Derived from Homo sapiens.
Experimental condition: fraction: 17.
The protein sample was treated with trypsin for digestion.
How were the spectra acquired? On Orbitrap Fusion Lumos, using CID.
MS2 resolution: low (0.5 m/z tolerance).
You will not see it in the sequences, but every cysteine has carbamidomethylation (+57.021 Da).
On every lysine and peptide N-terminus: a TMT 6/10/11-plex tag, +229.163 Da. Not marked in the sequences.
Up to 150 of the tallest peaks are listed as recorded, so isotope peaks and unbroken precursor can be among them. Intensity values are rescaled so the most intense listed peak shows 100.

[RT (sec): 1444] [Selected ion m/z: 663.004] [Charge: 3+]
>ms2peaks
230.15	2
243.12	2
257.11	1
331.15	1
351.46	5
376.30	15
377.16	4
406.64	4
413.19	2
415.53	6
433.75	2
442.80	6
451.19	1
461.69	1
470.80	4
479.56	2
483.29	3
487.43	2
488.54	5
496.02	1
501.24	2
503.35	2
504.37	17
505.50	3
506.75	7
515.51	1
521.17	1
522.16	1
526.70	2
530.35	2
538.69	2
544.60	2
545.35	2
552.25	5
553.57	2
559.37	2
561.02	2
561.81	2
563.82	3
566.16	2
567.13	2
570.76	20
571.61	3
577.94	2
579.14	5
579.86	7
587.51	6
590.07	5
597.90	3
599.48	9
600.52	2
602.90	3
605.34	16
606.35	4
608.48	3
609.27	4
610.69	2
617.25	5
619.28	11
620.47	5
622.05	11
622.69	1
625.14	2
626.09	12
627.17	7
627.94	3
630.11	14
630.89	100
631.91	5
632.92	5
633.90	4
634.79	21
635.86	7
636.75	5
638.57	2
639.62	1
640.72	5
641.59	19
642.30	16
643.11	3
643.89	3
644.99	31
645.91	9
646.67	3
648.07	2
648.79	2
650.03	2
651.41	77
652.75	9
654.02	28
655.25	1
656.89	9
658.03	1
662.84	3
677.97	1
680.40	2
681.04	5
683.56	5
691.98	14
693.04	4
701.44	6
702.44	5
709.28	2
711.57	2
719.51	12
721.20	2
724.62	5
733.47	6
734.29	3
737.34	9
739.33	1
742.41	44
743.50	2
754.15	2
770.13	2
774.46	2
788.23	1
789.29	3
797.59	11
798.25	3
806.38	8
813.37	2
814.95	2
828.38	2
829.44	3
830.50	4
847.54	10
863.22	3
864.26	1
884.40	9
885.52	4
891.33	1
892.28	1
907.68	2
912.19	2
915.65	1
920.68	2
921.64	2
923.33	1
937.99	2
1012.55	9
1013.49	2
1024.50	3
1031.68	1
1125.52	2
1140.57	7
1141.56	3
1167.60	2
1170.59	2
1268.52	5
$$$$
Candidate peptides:
- EYSQM[Oxidation]QQQNTQK [99%]
Modified residues: oxidation on M5; Calculated mass: 1985.9882 Da; Source protein: PHD finger protein 10 (PHF10, Q8WUB8); Taxon: Homo sapiens; Precursor neutral mass: 1985.990 Da; Residues the ladder does not order: E1-S3
Marked peaks:
b10^2+ 742.41
b8^2+ 634.79
b7^2+ 570.76
y2 504.37
y3 605.34
y1 376.30
b9^2+ 691.98
y4 719.51
y8^2+ or b8-H2O^2+ 626.09
b11-H2O^2+ 797.59
y5 847.54
b6 1012.55
b4 737.34
b5 884.40
b7 1140.57
y4-H2O 701.44
b8 1268.52
b5 isotope 885.52
b3 609.27
y3 isotope 606.35
y5-NH3 830.50
y1 isotope 377.16
y2 isotope 505.50
b7 isotope 1141.56
b6 isotope 1013.49